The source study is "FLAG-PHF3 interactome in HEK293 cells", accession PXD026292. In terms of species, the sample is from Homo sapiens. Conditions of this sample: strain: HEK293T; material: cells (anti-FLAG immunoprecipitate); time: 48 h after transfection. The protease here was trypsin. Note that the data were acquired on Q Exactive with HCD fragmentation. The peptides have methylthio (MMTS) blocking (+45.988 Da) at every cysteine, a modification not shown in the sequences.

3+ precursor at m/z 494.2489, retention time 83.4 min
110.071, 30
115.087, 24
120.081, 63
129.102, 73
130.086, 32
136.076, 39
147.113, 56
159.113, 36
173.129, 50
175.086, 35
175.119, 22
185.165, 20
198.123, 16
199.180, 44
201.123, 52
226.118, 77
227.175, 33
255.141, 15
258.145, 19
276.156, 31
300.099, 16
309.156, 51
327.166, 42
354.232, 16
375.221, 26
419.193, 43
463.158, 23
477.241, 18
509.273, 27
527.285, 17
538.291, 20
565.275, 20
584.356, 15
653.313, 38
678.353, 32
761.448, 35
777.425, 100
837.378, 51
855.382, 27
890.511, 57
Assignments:
y1 +K 147.11
y2 +E 276.16
y3 +V 375.22
y4 +Y 538.29
y5 +D 653.31
y5(2+) 327.17
y6 +W(ox) 855.38
b2 +IS 201.12
b5 +PQT 527.29
y1-18 129.10
y1-17 130.09
y2-18 258.15
y6-18 837.38
y6-18(2+) 419.19
b5-18 509.27
a2 173.13
immonium Y 136.08
Potential peptides:
1. ISPQTVW(ox)DYVEK (90%)
Elemental formula: C68H101N15O22
Calculated mass: 1479.7246 Da
Matched intensity: 45%
Bond coverage: 8 of 11
Protein: PHD finger protein 3 (PHF3, Q92576)
Precursor neutral mass: 1479.725 Da